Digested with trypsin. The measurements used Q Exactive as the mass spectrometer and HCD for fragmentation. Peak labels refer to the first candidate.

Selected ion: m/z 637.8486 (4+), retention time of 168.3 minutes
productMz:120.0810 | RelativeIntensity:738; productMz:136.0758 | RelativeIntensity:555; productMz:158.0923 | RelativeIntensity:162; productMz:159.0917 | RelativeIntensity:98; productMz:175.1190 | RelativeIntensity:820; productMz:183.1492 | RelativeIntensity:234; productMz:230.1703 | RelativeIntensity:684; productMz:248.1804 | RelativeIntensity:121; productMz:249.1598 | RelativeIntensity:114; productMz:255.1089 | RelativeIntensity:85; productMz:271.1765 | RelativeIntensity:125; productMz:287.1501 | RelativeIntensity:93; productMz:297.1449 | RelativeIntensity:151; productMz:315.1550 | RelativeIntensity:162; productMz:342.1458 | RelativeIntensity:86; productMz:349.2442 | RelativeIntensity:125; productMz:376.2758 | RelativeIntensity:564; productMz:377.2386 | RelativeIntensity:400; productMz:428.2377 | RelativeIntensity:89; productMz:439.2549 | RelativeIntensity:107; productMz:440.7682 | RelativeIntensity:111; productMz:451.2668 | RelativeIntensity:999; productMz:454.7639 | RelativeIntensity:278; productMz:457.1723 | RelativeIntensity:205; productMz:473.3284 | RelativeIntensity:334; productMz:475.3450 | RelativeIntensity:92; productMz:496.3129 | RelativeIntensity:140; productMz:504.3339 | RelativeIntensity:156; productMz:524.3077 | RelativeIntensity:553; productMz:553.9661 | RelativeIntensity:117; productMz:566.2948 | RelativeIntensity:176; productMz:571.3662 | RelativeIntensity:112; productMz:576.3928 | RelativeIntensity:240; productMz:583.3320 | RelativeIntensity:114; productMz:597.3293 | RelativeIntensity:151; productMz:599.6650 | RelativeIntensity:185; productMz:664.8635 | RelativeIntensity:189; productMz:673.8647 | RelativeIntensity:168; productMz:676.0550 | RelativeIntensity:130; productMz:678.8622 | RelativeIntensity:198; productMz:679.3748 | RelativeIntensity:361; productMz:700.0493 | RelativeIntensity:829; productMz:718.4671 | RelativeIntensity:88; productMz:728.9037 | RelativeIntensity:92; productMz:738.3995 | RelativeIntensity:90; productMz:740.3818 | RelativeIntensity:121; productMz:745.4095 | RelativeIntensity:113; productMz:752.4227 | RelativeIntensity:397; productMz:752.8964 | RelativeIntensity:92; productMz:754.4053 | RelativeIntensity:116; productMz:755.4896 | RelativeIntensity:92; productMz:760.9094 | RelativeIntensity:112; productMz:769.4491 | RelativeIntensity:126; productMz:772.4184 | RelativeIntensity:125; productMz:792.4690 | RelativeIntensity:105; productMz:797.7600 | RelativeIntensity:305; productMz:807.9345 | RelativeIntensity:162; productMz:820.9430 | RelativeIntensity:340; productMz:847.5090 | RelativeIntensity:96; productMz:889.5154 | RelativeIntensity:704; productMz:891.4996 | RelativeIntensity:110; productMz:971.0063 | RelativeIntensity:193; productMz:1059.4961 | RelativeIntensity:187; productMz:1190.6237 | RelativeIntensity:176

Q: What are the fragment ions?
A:
imm(F): 120.0810
imm(Y): 136.0758
y1-17: 158.0923
y1: 175.1190
whole tag: 230.1703
y2-17: 271.1765
a1: 349.2442
b1: 377.2386
internal-PILD: 439.2549
y3: 451.2668
b5^2: 454.7639
a2: 496.3129
b2: 524.3077
b11^3: 553.9661
y4: 566.2948
b8^2: 597.3293
y14^3: 599.6650
b9^2: 678.8622
y5: 679.3748
b15^3: 700.0493
y11^2: 728.9037
b4: 752.4227
b16^3: 754.4053
y12^2: 772.4184
y6: 792.4690
y13^2: 820.9430
y7: 889.5154
b5-17: 891.4996

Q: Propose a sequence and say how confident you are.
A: [TMT6plex]-FFIDRPSTYFRPILDYLR - high